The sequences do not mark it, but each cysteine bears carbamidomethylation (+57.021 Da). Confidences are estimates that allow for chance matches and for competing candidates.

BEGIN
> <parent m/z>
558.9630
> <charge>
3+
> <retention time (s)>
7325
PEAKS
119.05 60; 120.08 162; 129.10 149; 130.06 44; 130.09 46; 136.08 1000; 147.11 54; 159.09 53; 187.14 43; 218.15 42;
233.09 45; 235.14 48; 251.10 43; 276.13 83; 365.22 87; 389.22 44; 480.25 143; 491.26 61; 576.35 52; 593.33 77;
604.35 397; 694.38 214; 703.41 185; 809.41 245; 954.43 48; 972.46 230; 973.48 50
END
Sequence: SKGFALVYDTIDFAK [99%]
Chemical formula: C79H119N17O23
Calculated monoisotopic mass: 1673.8665 Da
Precursor mass error: +0.4 ppm
Backbone bonds with an ion: 10 of 14
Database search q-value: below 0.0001
Source protein: Small ribosomal subunit protein eS24 (rps-24, Q1XFY9)
Location: 69-83
Protein's organism: Caenorhabditis elegans
Precursor neutral mass: 1673.867 Da
Stretches of unproven order: S1-A5
Matched peaks: 120.08 imm. F; 129.10 y(1)-H2O; 130.09 y(1)-NH3; 136.08 imm. Y; 147.11 y(1); 218.15 y(2); 276.13 internal GFA; 365.22 y(3); 389.22 internal GFAL; 480.25 y(4); 491.26 b(5); 576.35 a(6); 593.33 y(5); 604.35 b(6); 694.38 y(6); 703.41 b(7); 809.41 y(7); 972.46 y(8)

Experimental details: The sample was prepared from Caenorhabditis elegans. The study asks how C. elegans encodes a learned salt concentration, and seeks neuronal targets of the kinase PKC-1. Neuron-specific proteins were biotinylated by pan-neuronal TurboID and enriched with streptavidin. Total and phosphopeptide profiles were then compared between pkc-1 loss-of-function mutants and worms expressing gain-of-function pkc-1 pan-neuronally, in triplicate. Sample conditions: material: whole animals, neuronal proteins labelled by TurboID; genotype: pan-neuronal pkc-1(A160E) gain of function; pan-neuronal TurboID; time: young adult; extract: streptavidin-enriched proteins, total peptides. Enzyme used for proteolysis: trypsin. MS2 spectra: HCD, acquired on Q Exactive HF.